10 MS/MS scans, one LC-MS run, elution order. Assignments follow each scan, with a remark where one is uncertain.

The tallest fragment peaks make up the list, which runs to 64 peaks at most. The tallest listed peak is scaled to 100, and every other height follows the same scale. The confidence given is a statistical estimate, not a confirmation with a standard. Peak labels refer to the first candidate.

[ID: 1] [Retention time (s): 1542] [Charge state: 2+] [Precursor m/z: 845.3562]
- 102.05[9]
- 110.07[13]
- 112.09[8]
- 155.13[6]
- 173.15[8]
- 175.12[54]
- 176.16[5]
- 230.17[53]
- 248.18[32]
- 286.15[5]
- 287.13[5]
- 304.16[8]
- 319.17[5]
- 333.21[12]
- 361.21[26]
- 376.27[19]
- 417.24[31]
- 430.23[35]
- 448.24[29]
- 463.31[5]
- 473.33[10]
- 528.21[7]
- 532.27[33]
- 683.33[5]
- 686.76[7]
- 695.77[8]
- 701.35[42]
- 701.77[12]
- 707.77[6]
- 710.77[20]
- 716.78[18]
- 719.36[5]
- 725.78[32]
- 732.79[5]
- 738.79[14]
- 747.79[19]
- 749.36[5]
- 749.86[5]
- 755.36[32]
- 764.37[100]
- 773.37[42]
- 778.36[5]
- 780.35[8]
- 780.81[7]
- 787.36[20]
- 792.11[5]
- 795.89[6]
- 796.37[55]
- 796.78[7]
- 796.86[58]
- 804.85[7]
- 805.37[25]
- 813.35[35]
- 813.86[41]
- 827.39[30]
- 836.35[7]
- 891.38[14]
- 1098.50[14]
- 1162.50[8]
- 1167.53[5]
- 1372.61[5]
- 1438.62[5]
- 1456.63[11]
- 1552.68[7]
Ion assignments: 102.05 imm. E; 112.09 imm. R-NH3; 175.12 y1; 230.17 intact tag; 286.15 y2-H2O; 287.13 y2-NH3; 304.16 y2; 333.21 a1; 361.21 b1; 417.24 y3; 430.23 b2-H3PO4; 528.21 b2; 532.27 y4; 701.35 b5-H3PO4; 796.37 parent-H3PO4^2+; 796.86 parent-H3PO4^2+ isotope; 813.35 parent-CH4SO^2+; 813.86 parent-CH4SO^2+ isotope; 827.39 y7-CH4SO; 836.35 parent-H2O^2+; 891.38 y7; 1098.50 y10-CH4SO; 1162.50 y10
ID: (tmt)-MS(ph)PSSPM(ox)DDIER, 0.85; alternatively (tmt)-MSPSS(ph)PM(ox)DDIER, 0.10
Bond coverage: 7 of 11; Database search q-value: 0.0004; Taxon: Danio rerio; Residues whose order the peaks leave open: P3-S5, P6-D8

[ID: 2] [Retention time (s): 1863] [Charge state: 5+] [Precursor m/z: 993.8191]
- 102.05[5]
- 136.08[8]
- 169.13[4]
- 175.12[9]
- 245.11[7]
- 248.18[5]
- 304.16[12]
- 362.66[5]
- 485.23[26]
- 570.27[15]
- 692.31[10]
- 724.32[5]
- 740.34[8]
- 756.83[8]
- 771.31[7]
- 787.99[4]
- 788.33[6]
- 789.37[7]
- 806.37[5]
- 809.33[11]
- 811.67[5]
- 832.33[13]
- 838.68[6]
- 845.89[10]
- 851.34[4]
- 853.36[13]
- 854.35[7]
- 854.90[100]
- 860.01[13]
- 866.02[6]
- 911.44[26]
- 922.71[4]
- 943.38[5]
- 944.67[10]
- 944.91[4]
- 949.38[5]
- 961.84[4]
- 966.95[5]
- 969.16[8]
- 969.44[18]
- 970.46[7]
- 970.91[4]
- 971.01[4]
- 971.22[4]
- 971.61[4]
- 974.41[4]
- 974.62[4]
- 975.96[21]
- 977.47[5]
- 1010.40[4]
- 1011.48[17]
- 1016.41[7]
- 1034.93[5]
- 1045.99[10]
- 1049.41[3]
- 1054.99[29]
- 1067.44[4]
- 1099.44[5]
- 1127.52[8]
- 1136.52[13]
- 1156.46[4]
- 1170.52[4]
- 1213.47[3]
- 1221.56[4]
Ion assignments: 102.05 imm. E; 136.08 imm. Y; 175.12 y1; 304.16 y2; 485.23 y7^2+; 570.27 y14^3+; 692.31 y11^2+; 724.32 b4; 756.83 y12^2+; 771.31 b17^3+; 789.37 b5-CH4SO; 806.37 y13^2+; 809.33 b18^3+; 845.89 y14-H2O^2+; 853.36 b5; 854.90 y14^2+; 911.44 y15^2+; 966.95 y16-H2O^2+; 969.44 y7; 975.96 y16^2+; 1011.48 y17^2+; 1034.93 b15^2+; 1045.99 y18-H3PO4^2+; 1067.44 y8-NH3; 1099.44 b16^2+; 1127.52 y19-H3PO4^2+; 1156.46 b17^2+; 1221.56 y21-H3PO4^2+
ID: (tmt)-AM(ox)M(ox)EEPLENDHEDHEENNSTYS(ph)AELPVEGIEDHRNEEER, 0.55; alternatively (tmt)-AM(ox)M(ox)EEPLENDHEDHEENNS(ph)TYSAELPVEGIEDHRNEEER, 0.20; alternatively (tmt)-AM(ox)M(ox)EEPLENDHEDHEENNST(ph)YSAELPVEGIEDHRNEEER, 0.15
Taxon: Danio rerio

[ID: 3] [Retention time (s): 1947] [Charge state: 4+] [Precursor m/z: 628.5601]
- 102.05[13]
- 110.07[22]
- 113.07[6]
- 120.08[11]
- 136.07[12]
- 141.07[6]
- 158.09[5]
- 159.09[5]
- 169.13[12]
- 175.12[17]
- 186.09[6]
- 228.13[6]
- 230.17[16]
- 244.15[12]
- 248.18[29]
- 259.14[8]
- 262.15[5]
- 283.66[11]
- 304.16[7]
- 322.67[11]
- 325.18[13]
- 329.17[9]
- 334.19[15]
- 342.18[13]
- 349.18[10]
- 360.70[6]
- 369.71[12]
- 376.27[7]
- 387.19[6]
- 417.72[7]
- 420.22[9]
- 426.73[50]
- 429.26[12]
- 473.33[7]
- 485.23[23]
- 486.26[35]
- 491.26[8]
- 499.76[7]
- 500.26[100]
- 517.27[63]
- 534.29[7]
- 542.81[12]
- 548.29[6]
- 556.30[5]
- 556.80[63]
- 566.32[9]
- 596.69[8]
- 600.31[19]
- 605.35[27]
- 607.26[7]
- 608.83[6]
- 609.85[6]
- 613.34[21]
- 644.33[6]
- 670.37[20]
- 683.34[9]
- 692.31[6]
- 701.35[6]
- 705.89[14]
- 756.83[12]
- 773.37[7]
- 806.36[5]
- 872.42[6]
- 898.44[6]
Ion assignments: 110.07 imm. H; 120.08 imm. F; 158.09 y1-NH3; 175.12 y1; 186.09 int AN; 228.13 int LN; 230.17 intact tag; 259.14 y5^2+; 262.15 y2; 283.66 b4^2+; 325.18 b5-H2O^2+; 334.19 b5^2+; 349.18 y3; 360.70 b6-H2O^2+; 369.71 b6^2+; 417.72 b7-H2O^2+; 420.22 y4; 426.73 b7^2+; 429.26 b3; 491.26 b8-H2O^2+; 500.26 b8^2+; 517.27 y5; 548.29 b9-NH3^2+; 556.80 b9^2+; 566.32 b4; 600.31 y6-H3PO4; 613.34 b10^2+; 670.37 b11^2+; 701.35 y7-H3PO4; 705.89 b12^2+
ID: (tmt)-GAAHTANFLLNASGGTTT(ph)PASSR, 0.95
Bond coverage: 15 of 22; Taxon: Danio rerio; Residues whose order the peaks leave open: G1-A3, S13-T18

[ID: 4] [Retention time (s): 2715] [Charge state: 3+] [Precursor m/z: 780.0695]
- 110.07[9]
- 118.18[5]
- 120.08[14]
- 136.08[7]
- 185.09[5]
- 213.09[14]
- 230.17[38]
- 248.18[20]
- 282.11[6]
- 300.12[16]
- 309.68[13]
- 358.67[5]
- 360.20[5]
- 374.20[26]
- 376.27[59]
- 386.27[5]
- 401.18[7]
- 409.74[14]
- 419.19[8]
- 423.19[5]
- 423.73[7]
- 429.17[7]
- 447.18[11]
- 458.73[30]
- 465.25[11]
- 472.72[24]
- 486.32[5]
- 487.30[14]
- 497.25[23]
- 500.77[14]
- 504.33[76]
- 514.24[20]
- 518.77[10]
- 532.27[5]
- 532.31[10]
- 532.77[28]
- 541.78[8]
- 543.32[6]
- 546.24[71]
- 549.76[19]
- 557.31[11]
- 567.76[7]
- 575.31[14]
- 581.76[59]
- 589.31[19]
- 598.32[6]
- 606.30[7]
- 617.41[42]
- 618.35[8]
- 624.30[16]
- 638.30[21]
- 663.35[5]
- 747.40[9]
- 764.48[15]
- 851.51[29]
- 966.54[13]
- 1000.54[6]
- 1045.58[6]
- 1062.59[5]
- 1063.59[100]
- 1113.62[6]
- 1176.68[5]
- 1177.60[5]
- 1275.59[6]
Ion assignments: 120.08 imm. F; 136.08 imm. Y; 185.09 int PD-CO; 213.09 int PD; 230.17 intact tag; 282.11 int PDS-H2O; 300.12 int PDS; 309.68 b3-H3PO4^2+; 358.67 b3^2+; 374.20 b4-H3PO4^2+; 376.27 y1; 386.27 b1; 423.19 b4^2+; 423.73 b5-H3PO4^2+; 447.18 int EVM(ox)A; 472.72 b5^2+; 486.32 y2-H2O; 487.30 y2-NH3; 497.25 b6-H3PO4^2+; 504.33 y2; 532.77 b7-H3PO4^2+; 546.24 b6^2+; 581.76 b7^2+; 589.31 b8-H3PO4^2+; 617.41 y3; 618.35 b3-H3PO4; 638.30 b8^2+; 764.48 y4; 851.51 y5; 966.54 y6; 1045.58 y7-H2O; 1063.59 y7; 1176.68 y8; 1275.59 b8
ID: (tmt)-RYS(ph)EVM(ox)ALPDSFIQK(tmt), 0.99
Bond coverage: 13 of 14; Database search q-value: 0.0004; Taxon: Danio rerio; Residues whose order the peaks leave open: Y2-S3

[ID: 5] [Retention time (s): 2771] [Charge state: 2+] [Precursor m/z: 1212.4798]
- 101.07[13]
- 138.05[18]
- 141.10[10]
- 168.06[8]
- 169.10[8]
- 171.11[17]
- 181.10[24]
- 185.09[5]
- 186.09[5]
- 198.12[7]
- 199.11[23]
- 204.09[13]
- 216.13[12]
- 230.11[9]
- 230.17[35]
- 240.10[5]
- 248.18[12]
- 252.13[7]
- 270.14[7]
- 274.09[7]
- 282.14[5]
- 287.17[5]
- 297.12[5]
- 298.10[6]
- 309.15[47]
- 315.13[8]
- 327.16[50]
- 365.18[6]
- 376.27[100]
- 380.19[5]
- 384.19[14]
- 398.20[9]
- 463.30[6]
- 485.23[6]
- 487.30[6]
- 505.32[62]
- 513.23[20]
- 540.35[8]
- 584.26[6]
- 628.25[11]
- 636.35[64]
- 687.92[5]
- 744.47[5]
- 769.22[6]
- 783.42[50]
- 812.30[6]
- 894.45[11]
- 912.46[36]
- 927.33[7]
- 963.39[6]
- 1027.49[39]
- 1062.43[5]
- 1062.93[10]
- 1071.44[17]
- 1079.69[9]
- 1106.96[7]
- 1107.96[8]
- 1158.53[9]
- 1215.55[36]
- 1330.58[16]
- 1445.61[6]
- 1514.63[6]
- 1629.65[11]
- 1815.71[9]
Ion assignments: 101.07 imm. Q; 141.10 int AP-CO; 169.10 int AP; 171.11 int PT-CO; 181.10 int PT-H2O; 185.09 b2; 186.09 int QG; 199.11 int PT; 230.11 int TQ; 230.17 intact tag; 252.13 int APT-H2O; 270.14 int APT; 282.14 b3; 297.12 int QGE-H2O; 309.15 int PTQ-H2O; 315.13 int QGE; 327.16 int PTQ; 365.18 b4-H2O; 376.27 y1; 384.19 int PTQG; 398.20 int APTQ; 487.30 y2-H2O; 505.32 y2; 513.23 int PTQGE; 628.25 int PTQGED; 636.35 y3; 783.42 y4; 894.45 y5-H2O; 912.46 y5; 1027.49 y6; 1071.44 y17-H3PO4^2+; 1106.96 y18-H3PO4^2+; 1158.53 y7; 1215.55 y8; 1330.58 y9; 1445.61 y10; 1514.63 y11-H3PO4; 1629.65 y12-H3PO4; 1815.71 y14-H3PO4
ID: (ac)-AAPTQGEDS(ph)DDGMDEFMEK(tmt), 0.95
Bond coverage: 12 of 18; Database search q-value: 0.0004; Taxon: Danio rerio; Residues whose order the peaks leave open: A1-A2, T4-S9

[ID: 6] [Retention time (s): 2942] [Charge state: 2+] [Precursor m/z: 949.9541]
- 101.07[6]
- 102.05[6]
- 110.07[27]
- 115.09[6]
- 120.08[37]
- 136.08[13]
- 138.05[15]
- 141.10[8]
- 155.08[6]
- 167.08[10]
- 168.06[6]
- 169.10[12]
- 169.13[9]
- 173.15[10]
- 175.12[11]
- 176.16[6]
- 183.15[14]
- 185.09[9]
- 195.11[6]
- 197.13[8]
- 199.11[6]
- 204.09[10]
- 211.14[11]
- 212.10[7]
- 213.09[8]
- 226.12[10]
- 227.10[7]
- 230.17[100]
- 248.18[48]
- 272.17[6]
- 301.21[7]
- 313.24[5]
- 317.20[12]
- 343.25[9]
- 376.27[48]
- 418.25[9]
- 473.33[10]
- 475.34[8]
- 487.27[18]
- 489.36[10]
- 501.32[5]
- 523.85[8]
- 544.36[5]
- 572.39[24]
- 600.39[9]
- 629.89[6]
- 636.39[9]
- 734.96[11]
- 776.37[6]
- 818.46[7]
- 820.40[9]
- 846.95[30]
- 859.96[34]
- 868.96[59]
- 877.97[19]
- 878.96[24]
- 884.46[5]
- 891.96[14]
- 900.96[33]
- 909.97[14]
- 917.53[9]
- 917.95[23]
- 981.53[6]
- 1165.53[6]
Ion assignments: 120.08 imm. F; 230.17 intact tag; 317.20 b1; 376.27 y1; 418.25 b2; 487.27 b3-H3PO4; 489.36 y2; 572.39 y3-CH4SO; 636.39 y3; 818.46 y5-CH4SO; 820.40 b6-H3PO4; 900.96 parent-H3PO4^2+; 917.53 y6-CH4SO; 917.95 parent-CH4SO^2+; 981.53 y6; 1165.53 b9-H3PO4
ID: (tmt)-STS(ph)FADVMDM(ox)LK(tmt), 0.95
Bond coverage: 6 of 11; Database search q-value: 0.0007; Taxon: Danio rerio; Residues whose order the peaks leave open: S3-D6, V7-D9

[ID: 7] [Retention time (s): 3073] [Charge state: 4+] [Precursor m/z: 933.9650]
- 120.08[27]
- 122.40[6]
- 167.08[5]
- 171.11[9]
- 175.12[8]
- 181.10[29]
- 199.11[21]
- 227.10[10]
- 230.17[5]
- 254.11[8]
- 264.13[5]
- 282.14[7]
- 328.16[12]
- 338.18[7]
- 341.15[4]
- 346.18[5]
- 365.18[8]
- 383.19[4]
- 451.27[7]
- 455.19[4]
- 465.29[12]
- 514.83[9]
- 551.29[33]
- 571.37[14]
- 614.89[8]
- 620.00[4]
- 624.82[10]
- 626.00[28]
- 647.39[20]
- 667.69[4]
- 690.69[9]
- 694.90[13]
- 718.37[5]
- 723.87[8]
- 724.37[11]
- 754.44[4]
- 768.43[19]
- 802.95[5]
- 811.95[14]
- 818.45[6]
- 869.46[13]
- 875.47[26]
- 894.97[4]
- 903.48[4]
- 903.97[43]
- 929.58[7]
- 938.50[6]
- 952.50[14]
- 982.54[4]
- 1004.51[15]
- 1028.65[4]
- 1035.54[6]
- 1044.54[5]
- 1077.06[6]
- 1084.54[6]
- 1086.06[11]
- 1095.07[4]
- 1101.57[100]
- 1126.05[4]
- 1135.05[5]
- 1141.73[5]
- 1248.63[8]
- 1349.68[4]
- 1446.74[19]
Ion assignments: 120.08 imm. F; 171.11 int TP-CO; 175.12 y1; 181.10 int TP-H2O; 199.11 int TP; 227.10 int PE; 230.17 intact tag; 264.13 int PPS-H2O; 282.14 int PPS; 328.16 int PTF-H2O; 338.18 y2; 341.15 int PEGG; 346.18 int PTF; 383.19 int PPST; 451.27 y3; 455.19 int PEGGN; 465.29 b4^2+; 514.83 b5^2+; 551.29 y10^2+; 571.37 b6^2+; 614.89 b7^2+; 624.82 y11^2+; 647.39 y5; 694.90 b8^2+; 723.87 y13^2+; 724.37 y13^2+ isotope; 768.43 b9^2+; 802.95 b10-H2O^2+; 811.95 b10^2+; 818.45 y7; 869.46 b11^2+; 875.47 y8; 903.97 b12-H3PO4^2+; 929.58 b4; 952.50 b13-H3PO4^2+; 1004.51 y9; 1028.65 b5; 1044.54 b15-H3PO4^2+; 1084.54 y10-NH3; 1095.07 b16-H3PO4^2+; 1101.57 y10; 1135.05 b16-H2O^2+; 1141.73 b6; 1248.63 y11; 1349.68 y12; 1446.74 y13
ID: (tmt)-NIK(tmt)DVLSC(cam)FSDS(ph)PPSTPTFPEGGNPVLYR, 0.95
Bond coverage: 19 of 28; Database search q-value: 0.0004; Taxon: Danio rerio; Residues whose order the peaks leave open: N1-D4, S12-T16, G23-N24, P25-V26

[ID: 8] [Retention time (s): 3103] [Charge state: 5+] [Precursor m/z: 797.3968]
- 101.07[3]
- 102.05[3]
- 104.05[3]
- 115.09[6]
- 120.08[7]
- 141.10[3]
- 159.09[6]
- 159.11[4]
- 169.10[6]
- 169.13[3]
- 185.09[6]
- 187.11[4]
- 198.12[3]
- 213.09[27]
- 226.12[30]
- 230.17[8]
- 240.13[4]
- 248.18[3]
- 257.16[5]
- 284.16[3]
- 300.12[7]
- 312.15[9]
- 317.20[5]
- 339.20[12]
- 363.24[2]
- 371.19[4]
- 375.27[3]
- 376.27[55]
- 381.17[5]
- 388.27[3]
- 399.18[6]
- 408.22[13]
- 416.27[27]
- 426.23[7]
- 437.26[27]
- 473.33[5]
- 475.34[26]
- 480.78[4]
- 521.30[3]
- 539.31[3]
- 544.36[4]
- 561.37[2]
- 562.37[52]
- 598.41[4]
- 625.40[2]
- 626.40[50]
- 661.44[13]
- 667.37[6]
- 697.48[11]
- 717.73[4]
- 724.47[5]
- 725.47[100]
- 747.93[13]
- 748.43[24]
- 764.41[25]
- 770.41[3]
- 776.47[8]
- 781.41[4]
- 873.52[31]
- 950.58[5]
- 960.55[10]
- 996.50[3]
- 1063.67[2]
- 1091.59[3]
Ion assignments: 101.07 imm. Q; 102.05 imm. E; 104.05 imm. M; 159.09 imm. W; 159.11 int VS-CO; 169.10 int VS-H2O; 185.09 int SP; 187.11 int VS; 198.12 int PQ-CO; 213.09 int PD; 226.12 int PQ; 230.17 intact tag; 300.12 int SPD; 312.15 int PDV; 317.20 b1; 339.20 int PQL; 376.27 y1; 388.27 a2; 399.18 int SPDV; 416.27 b2; 437.26 y6^2+; 475.34 y2; 480.78 y7^2+; 544.36 y3-H2O; 562.37 y3; 598.41 a4; 626.40 b4; 661.44 y4; 697.48 a5; 725.47 b5; 776.47 y5; 873.52 y6; 950.58 b7; 960.55 y7; 1063.67 b8; 1091.59 y8
ID: (tmt)-SVPLVPQLS(ph)LQNSQTSNANDWSSEMSPDVSVK(tmt), 0.30; alternatively (tmt)-SVPLVPQLSLQNS(ph)QTSNANDWSSEMSPDVSVK(tmt), 0.15; alternatively (tmt)-SVPLVPQLSLQNSQTS(ph)NANDWSSEMSPDVSVK(tmt), 0.15; alternatively (tmt)-SVPLVPQLSLQNSQTSNANDWS(ph)SEMSPDVSVK(tmt), 0.15

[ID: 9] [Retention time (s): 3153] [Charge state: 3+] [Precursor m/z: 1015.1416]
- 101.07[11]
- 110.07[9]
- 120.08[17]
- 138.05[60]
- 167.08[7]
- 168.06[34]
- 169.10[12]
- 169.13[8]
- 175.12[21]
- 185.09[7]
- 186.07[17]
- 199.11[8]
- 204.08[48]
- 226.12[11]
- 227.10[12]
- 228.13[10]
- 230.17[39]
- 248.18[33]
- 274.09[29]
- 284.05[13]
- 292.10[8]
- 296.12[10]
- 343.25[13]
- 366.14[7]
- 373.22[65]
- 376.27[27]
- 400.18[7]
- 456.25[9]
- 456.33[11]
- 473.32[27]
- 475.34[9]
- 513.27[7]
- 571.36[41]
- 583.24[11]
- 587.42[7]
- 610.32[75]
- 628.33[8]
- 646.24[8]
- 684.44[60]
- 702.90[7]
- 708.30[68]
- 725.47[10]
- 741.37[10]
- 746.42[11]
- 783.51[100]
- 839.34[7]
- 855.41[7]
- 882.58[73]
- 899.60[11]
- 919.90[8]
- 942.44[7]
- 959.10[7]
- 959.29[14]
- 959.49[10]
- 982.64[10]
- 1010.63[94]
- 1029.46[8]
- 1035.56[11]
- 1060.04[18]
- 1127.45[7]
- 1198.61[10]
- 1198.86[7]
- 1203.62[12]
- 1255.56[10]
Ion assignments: 101.07 imm. Q; 167.08 int PS-H2O; 175.12 y1; 185.09 int PS; 199.11 int PT; 226.12 int QP; 227.10 int PE; 228.13 int VQ; 230.17 intact tag; 343.25 b1; 373.22 y3; 400.18 int QPSS; 456.25 y4-H3PO4; 456.33 b2; 513.27 y5-H3PO4; 571.36 b3; 610.32 y6-H3PO4; 646.24 int PESSNM; 684.44 b4; 708.30 y6; 741.37 y7-H3PO4; 783.51 b5; 839.34 y7; 855.41 y8-H3PO4; 882.58 b6; 942.44 y9-H3PO4; 982.64 a7; 1010.63 b7; 1029.46 y10-H3PO4; 1127.45 y10; 1255.56 y12-H3PO4
ID: (tmt)-LLDLVVQPSSQNS(ph)PESSNMPGT(ph)PTR, 0.60; alternatively (tmt)-LLDLVVQPS(ph)SQNSPESSNMPGT(ph)PTR, 0.20; alternatively (tmt)-LLDLVVQPSS(ph)QNSPESSNMPGT(ph)PTR, 0.20
Taxon: Danio rerio

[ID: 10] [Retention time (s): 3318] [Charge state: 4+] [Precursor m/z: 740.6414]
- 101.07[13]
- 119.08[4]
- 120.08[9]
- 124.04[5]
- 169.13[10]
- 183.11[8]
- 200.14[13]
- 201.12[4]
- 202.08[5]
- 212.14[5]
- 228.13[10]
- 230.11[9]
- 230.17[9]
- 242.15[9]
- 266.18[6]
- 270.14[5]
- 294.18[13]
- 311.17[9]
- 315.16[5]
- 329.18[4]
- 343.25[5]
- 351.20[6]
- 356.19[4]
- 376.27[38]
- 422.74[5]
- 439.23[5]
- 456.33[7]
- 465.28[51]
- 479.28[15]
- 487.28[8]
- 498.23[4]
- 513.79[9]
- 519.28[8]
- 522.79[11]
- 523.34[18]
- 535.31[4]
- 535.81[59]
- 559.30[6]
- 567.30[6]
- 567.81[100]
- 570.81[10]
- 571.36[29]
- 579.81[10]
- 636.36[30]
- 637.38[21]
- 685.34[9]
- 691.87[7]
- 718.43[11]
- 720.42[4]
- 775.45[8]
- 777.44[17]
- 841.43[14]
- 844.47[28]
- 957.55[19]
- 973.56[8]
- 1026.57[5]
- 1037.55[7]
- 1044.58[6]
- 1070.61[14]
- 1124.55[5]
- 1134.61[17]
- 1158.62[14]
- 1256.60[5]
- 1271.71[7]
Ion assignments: 101.07 imm. Q; 120.08 imm. F; 183.11 int LS-H2O; 200.14 int NL-CO; 201.12 int LS; 202.08 int SN; 228.13 int NL; 230.11 int TQ; 230.17 intact tag; 242.15 int LQ; 294.18 int PPV; 311.17 int QVT-H2O; 315.16 int LSN; 329.18 int QVT; 343.25 b1; 351.20 int PPVG; 356.19 int NLQ; 376.27 y1; 456.33 b2; 487.28 y7-CH4SO^2+; 498.23 int PPVGM(ox); 519.28 y7^2+; 523.34 y2; 535.81 y8-CH4SO^2+; 559.30 y8-NH3^2+; 567.81 y8^2+; 571.36 b3; 637.38 y3; 718.43 b4; 720.42 y4-CH4SO; 775.45 b5; 777.44 y5-CH4SO; 841.43 y5; 844.47 b6-H3PO4; 957.55 b7-H3PO4; 973.56 y7-CH4SO; 1037.55 y7; 1044.58 b8-H3PO4; 1070.61 y8-CH4SO; 1124.55 b8-H2O; 1134.61 y8; 1158.62 b9-H3PO4; 1256.60 b9; 1271.71 b10-H3PO4
ID: (tmt)-LLDFGS(ph)LSNLQVTQPPVGM(ox)NFK(tmt), 0.99
Bond coverage: 12 of 21; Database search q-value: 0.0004; Taxon: Danio rerio; Residues whose order the peaks leave open: S6-N9, L10-Q14, P16-V17, G18-M19

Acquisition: Biological source: Danio rerio. Sample conditions: material: liver; extract: IMAC phosphopeptide enrichment; tmt mix: wild type and elovl6 knockout livers. Cleaved with trypsin. These are HCD spectra acquired on Q Exactive Plus.